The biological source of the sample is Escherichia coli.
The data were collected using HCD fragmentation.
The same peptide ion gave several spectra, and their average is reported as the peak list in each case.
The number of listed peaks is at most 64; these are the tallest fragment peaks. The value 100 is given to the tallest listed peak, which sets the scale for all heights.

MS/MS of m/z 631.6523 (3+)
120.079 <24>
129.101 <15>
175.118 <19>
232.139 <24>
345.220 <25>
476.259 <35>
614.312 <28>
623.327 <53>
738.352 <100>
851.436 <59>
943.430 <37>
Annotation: 175.118 is y1 +R, 232.139 is y2 +G, 345.220 is y3 +L, 476.259 is y4 +M, 623.327 is y5 +F, 738.352 is y6 +D, 851.436 is y7 +I, 614.312 is b6, 943.430 is b9 +VDD, 120.079 is imm. F
ID: LTN(deam)ANVVDDVIDFMLGR
Match probability: 55%
Also possible: LTNAN(deam)VVDDVIDFMLGR (45%)
Protein match: Glycine--tRNA ligase beta subunit (glyS, P00961); Position in protein: 515-531; Species: Escherichia coli